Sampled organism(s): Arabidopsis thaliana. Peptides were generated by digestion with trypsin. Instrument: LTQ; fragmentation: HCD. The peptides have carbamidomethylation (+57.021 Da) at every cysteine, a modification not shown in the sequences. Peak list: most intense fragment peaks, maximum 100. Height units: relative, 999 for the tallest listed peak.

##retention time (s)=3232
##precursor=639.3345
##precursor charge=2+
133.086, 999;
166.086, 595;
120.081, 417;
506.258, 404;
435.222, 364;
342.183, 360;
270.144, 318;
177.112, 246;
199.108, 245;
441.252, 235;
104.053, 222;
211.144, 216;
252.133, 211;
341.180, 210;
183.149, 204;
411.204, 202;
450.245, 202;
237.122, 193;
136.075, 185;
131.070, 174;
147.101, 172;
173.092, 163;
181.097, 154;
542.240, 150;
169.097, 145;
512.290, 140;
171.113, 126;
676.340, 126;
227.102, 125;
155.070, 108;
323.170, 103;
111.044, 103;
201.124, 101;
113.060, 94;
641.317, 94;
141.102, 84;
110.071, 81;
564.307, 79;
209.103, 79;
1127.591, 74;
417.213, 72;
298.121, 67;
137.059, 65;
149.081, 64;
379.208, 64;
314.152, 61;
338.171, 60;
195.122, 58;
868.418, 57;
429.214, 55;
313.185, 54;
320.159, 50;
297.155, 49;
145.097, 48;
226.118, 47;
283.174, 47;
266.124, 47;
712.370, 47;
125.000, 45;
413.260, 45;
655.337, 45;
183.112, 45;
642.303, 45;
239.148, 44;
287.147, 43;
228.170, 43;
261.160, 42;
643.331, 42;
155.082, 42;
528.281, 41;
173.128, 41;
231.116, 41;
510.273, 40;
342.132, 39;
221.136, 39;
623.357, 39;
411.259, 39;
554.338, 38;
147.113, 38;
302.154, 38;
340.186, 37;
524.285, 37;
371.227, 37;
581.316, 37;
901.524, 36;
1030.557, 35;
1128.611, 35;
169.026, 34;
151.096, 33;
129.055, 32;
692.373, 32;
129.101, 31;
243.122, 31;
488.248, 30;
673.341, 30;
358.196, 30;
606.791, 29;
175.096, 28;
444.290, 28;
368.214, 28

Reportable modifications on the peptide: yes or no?
No, there is none to report.

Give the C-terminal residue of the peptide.
Residue: phenylalanine (F).

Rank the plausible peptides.
ISMPIMVAPTAF, 0.99

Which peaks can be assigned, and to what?
104.053 -> immonium M, 120.081 -> immonium F, 166.086 -> y1, 173.128 -> a2, 183.112 -> b2-H2O, 201.124 -> b2, 237.122 -> y2, 252.133 -> internal-APT-H2O, 270.144 -> internal-APT, 302.154 -> internal-MVA, 314.152 -> b3-H2O, 320.159 -> y3-H2O, 338.171 -> y3, 341.180 -> internal-APTA, 342.183 -> internal-MPI, 411.204 -> b4-H2O, 417.213 -> y4-H2O, 429.214 -> b4, 435.222 -> y4, 441.252 -> internal-PIMV, 488.248 -> y5-H2O, 506.258 -> y5, 512.290 -> internal-PIMVA, 524.285 -> b5-H2O, 673.341 -> b6